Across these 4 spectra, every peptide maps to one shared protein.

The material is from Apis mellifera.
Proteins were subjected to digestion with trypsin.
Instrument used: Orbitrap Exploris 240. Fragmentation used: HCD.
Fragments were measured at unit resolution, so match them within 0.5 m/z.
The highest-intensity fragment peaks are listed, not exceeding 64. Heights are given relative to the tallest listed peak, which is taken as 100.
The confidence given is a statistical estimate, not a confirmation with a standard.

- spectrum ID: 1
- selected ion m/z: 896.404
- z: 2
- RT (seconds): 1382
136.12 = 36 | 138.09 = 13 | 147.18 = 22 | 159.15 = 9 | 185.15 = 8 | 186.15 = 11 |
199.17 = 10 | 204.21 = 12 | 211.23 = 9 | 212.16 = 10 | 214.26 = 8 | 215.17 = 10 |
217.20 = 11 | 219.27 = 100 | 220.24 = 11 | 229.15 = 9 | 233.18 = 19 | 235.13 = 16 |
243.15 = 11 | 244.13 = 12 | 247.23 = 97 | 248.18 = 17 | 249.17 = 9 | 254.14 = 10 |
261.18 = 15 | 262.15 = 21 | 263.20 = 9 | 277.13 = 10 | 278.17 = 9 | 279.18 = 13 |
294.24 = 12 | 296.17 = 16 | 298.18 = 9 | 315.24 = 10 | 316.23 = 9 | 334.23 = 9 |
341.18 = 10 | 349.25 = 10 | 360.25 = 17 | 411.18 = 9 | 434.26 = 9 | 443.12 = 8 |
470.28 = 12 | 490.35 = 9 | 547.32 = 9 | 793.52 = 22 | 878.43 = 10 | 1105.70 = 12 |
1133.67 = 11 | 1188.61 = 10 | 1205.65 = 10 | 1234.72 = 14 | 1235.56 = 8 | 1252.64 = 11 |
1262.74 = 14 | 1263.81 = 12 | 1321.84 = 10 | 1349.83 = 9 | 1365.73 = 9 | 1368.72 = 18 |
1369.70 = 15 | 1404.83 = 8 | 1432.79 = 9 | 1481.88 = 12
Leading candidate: VFIYNRPNEESM[+15.9949]NY, probability 0.99
Marked peaks: 136.12 Imm-Y, 219.27 a2, 229.15 b2-H2O, 247.23 b2, 279.18 y2-NH3, 296.17 y2, 360.25 b3, 443.12 y3, 793.52 b6, 1133.67 b9, 1234.72 a10, 1262.74 b10, 1263.81 b10 13C, 1349.83 b11, 1432.79 y11

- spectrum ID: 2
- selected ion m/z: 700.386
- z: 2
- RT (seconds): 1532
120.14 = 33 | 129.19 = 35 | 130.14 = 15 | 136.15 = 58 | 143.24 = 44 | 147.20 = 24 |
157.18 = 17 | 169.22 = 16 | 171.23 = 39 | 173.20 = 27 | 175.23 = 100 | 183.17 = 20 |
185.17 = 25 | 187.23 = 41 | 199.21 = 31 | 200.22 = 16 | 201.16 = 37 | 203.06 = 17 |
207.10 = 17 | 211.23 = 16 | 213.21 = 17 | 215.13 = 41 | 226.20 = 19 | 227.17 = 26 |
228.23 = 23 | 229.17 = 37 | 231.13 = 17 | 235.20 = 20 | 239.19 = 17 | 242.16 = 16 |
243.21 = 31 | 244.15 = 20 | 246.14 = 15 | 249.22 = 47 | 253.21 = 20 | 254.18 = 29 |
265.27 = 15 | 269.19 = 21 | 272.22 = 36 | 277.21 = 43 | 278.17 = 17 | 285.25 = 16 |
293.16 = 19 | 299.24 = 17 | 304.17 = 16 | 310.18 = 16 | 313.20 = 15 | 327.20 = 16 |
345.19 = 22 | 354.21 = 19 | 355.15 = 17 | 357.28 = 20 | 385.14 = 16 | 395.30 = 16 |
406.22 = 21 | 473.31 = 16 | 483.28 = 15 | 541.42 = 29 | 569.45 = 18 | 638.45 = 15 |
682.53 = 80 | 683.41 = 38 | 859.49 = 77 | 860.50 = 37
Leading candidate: AVTLRPGSNSIER, probability 0.99
Marked peaks: 143.24 a2, 157.18 y1-H2O, 171.23 b2, 175.23 y1, 254.18 b3-H2O, 272.22 b3, 304.17 y2, 357.28 a4, 541.42 b5, 638.45 b6, 859.49 y8, 860.50 y8 13C

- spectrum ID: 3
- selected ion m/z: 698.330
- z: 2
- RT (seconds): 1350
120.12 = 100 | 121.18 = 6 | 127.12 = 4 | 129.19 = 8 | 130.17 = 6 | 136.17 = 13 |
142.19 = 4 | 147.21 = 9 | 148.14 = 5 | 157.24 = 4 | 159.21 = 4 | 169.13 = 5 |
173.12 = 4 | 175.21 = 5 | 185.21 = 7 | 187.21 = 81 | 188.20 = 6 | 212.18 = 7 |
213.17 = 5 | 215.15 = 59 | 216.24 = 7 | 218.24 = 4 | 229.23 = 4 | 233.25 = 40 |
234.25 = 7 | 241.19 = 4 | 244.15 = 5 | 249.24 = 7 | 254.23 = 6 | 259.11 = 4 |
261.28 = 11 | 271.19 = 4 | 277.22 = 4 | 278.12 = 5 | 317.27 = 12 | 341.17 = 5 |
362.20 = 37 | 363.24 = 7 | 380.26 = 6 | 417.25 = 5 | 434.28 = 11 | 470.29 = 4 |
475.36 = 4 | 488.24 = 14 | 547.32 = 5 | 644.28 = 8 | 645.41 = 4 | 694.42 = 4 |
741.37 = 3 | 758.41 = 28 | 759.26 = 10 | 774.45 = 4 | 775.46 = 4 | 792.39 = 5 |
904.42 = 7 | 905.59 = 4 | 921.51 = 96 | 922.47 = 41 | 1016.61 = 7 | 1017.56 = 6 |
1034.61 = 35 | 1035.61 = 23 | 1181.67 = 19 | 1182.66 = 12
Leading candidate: DVFIYNRPNEE, probability 0.99
Marked peaks: 120.12 Imm-F, 136.17 Imm-Y, 148.14 y1, 187.21 a2, 215.15 b2, 259.11 y2-H2O, 277.22 y2, 362.20 b3, 363.24 b3 13C, 470.29 y4-H2O, 475.36 b4, 488.24 y4, 644.28 y5, 645.41 y5 13C, 741.37 y6-NH3, 758.41 y6, 759.26 y6 13C, 904.42 y7-NH3, 905.59 y7-NH3 13C, 921.51 y7, 922.47 y7 13C, 1016.61 y8-H2O, 1034.61 y8, 1035.61 y8 13C, 1181.67 y9, 1182.66 y9 13C

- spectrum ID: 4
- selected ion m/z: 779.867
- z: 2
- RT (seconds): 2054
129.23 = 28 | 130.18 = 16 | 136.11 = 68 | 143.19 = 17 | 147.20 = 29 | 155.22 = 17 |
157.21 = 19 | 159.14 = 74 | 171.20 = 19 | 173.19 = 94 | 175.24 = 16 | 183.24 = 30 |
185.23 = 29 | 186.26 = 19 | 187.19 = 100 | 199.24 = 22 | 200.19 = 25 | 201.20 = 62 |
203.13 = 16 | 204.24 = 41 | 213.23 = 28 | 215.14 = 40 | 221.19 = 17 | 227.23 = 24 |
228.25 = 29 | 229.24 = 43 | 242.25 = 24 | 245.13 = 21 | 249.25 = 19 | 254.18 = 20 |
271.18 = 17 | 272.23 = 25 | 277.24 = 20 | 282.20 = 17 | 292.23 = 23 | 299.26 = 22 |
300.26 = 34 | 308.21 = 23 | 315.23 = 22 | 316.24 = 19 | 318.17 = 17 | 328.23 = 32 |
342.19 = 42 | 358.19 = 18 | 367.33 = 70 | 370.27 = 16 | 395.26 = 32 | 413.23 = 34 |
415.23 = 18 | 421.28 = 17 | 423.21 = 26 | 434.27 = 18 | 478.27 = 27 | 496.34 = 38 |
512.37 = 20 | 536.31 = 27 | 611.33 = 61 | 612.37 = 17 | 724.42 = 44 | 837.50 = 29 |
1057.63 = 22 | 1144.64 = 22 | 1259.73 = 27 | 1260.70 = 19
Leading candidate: DAIDSGYLIDEYGK, probability 0.99
Marked peaks: 129.23 y1-H2O, 136.11 Imm-Y, 147.20 y1, 159.14 a2, 187.19 b2, 204.24 y2, 272.23 a3, 282.20 b3-H2O, 300.26 b3, 367.33 y3, 415.23 b4, 478.27 y4-H2O, 496.34 y4, 611.33 y5, 612.37 y5 13C, 724.42 y6, 837.50 y7, 1057.63 y9, 1144.64 y10, 1259.73 y11, 1260.70 y11 13C

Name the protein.
Hexamerin 70c (Hex70c, A0A8U1C2Y4).

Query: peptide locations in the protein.
DAIDSGYLIDEYGK (338-351), AVTLRPGSNSIER (549-561), DVFIYNRPNEE (672-682), VFIYNRPNEESMNY (673-686).

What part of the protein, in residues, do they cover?
They cover 42 of 686 residues (6%).